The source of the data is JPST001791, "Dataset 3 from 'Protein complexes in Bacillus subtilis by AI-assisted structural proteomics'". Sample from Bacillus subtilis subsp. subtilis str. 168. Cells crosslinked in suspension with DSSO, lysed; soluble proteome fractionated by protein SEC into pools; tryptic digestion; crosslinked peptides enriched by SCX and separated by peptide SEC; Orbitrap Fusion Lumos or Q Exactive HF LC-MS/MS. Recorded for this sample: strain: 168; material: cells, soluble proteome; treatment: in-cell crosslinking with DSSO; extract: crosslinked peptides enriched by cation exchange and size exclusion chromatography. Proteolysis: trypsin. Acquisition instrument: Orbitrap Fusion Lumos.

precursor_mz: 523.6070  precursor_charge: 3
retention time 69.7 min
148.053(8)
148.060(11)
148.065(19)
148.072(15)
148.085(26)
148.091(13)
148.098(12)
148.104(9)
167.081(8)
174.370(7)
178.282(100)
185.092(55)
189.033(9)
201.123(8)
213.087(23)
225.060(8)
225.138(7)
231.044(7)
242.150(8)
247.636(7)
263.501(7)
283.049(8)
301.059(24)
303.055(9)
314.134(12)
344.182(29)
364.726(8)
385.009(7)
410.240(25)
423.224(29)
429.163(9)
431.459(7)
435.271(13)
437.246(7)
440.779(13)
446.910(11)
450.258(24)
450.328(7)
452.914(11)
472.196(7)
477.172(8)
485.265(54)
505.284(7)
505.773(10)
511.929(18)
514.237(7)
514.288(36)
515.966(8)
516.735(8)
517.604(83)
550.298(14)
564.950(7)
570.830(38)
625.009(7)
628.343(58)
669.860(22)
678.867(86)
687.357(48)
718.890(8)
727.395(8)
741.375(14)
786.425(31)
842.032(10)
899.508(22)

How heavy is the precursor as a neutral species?
By the relation M = (m/z − 1.00728) × 3, M is 1567.799 Da.

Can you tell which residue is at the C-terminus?
Arginine, R.

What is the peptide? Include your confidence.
{"DPTDLQLVHDIFR": "99%"}

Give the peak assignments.
435.27: y3+ | 550.30: y4+ | 687.36: y5+ | 344.18: y5++ | 786.43: y6+ | 899.51: y7+ | 450.26: y7++ | 514.29: y8++ | 570.83: y9++ | 628.34: y10++ | 678.87: y11++ | 452.91: y11+++ | 727.40: y12++ | 485.27: y12+++ | 213.09: b2+ | 314.13: b3+ | 429.16: b4+ | 505.28: y8-H2O++ | 505.77: y8-NH3++ | 669.86: y11-H2O++ | 185.09: a2+ | 517.60: prec-H2O+++ | 242.15: LQ internal